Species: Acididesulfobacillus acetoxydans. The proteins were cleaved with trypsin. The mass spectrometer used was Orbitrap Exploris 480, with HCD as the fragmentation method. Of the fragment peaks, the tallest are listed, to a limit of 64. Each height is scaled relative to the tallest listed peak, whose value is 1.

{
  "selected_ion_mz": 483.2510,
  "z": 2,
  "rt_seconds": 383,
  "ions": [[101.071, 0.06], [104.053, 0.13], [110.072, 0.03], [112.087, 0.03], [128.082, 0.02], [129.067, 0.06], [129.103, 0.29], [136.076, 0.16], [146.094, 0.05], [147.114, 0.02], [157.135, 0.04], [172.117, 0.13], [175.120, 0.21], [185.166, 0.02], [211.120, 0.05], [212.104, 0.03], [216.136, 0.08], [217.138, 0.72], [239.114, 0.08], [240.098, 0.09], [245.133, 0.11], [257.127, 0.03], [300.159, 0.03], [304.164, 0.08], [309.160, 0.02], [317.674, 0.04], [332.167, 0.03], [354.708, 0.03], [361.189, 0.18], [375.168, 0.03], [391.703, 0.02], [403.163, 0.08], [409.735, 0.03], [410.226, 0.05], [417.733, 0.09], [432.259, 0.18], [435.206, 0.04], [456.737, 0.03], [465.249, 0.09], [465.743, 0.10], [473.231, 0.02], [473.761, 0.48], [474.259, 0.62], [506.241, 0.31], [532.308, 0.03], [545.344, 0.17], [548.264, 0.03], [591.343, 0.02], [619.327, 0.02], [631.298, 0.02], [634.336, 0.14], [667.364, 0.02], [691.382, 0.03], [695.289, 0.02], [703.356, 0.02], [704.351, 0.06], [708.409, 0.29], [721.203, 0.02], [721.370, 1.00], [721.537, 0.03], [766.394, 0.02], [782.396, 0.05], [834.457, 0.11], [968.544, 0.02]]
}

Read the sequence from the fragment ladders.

Since the precursor at m/z 483.2510 has charge 2+, its neutral mass is 964.487 Da.

y-ion series, C-terminus onward, starting at 19.018 (water plus a proton):
y1 175.120: +156.102 = R
y2 304.164: +129.044 = E
y3 435.206: +131.042 = M
y4 506.241: +71.035 = A
y5 634.336: +128.095 = K
y6 721.370: +87.034 = S
y7 834.457: +113.087 = L/I
From the last y ion to the whole peptide (MH+): 131.04 = M

From a start of one proton (1.007), the b ions read from the N-terminal end:
b2 245.133: +244.126 = a mass that would fit F + P, or L/I + M
b3 332.167: +87.034 = S

Match = MISKAMER, mass (calc.) = 964.483 Da. The ladders do not distinguish L from I.

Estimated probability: 99%
Fragment matches: {"175.120": "y1", "304.164": "y2", "435.206": "y3", "506.241": "y4", "634.336": "y5", "317.674": "y5(2+)", "721.370": "y6", "361.189": "y6(2+)", "834.457": "y7", "417.733": "y7(2+)", "245.133": "b2", "332.167": "b3", "309.160": "y5-17(2+)", "703.356": "y6-18", "704.351": "y6-17", "217.138": "a2", "216.136": "internal-SK", "104.053": "immonium M", "112.087": "immonium R-17"}